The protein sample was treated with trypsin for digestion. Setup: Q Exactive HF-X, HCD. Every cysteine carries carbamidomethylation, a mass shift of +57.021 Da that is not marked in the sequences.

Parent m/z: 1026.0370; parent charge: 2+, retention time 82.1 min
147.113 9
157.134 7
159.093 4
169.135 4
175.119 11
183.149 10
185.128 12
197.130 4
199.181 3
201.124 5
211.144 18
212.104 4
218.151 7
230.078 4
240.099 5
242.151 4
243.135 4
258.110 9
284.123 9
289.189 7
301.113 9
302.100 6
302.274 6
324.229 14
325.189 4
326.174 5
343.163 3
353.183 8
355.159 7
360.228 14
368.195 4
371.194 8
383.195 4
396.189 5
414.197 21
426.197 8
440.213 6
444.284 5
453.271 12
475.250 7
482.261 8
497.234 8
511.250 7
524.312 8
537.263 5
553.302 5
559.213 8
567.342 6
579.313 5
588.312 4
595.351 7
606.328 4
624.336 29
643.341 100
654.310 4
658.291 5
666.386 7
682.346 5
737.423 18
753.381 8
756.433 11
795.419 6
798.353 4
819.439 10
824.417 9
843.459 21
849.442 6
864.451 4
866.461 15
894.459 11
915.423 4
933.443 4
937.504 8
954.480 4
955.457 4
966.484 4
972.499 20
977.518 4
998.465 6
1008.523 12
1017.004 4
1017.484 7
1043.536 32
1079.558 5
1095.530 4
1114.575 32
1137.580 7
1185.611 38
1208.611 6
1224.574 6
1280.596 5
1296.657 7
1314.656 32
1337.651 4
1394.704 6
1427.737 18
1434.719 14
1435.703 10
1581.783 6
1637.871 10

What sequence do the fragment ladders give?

Given a precursor m/z of 1026.0370 and a charge of 2+, the neutral mass equals 2050.059 Da.

Starting from water plus a proton (19.018), the y series reads from the C-terminus:
y1 147.113: +128.095 = K
y2 218.151: +71.038 = A
y3 289.189: +71.038 = A
y4 360.228: +71.039 = A
y5 475.250: +115.022 = D
y7 643.341: +168.091 = possibly A + P (order not shown)
y8 756.433: +113.092 = L/I
y9 843.459: +87.026 = S
y10 972.499: +129.040 = E
y11 1043.536: +71.037 = A
y12 1114.575: +71.039 = A
y13 1185.611: +71.036 = A
y14 1314.656: +129.045 = E
y15 1427.737: +113.081 = L/I
y17 1637.871: +210.134 = possibly L/I + P (order not shown)
Difference between MH+ and the last y ion: 413.20 = an unassigned stretch

Take a proton (1.007) as the start and read the b series from the N-terminus:
b2 185.128: +184.121 = possibly A + L/I (order not shown)
b3 242.151: +57.023 = G
b5 414.197: +172.046 = possibly D + G (order not shown)
b6 511.250: +97.053 = P
b7 624.336: +113.086 = L/I
b8 737.423: +113.087 = L/I
b9 866.461: +129.038 = E
b10 937.504: +71.043 = A
b11 1008.523: +71.019 = A
b13 1208.611: +200.088 = possibly A + E (order not shown)

Sequence with mass gaps: [184.121]G[172.046]PLLEAAAESL[168.091]DAAAK. Mass does not tell L from I, so L stands for either.

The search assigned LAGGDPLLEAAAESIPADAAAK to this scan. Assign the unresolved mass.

184.121 Da is LA, whose residues add up to 184.121.
172.046 Da is GD, whose residues add up to 172.048.
168.091 Da is PA, whose residues add up to 168.090.
The peptide's calculated mass is 2050.058 Da.

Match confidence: 99%
Assignments: 147.11: y1; 218.15: y2; 289.19: y3; 360.23: y4; 475.25: y5; 643.34: y7; 756.43: y8; 843.46: y9; 972.50: y10; 1043.54: y11; 1114.58: y12; 1185.61: y13; 1314.66: y14; 1427.74: y15; 1637.87: y17; 819.44: y17 2+; 185.13: b2; 242.15: b3; 414.20: b5; 511.25: b6; 624.34: b7; 737.42: b8; 866.46: b9; 937.50: b10; 1008.52: b11; 1208.61: b13; 201.12: y2-NH3; 954.48: y10-H2O; 1296.66: y14-H2O; 396.19: b5-H2O; 606.33: b7-H2O; 157.13: a2; 183.15: internal PL-CO; 211.14: internal PL; 230.08: internal GGD; 243.14: internal LE; 258.11: internal ADA; 284.12: internal PAD; 301.11: internal AGGD; 324.23: internal PLL; 326.17: internal DPL; 343.16: internal EAAA; 355.16: internal PADA; 383.20: internal GDPL; 426.20: internal PADAA; 453.27: internal PLLE; 497.23: internal PADAAA; 524.31: internal PLLEA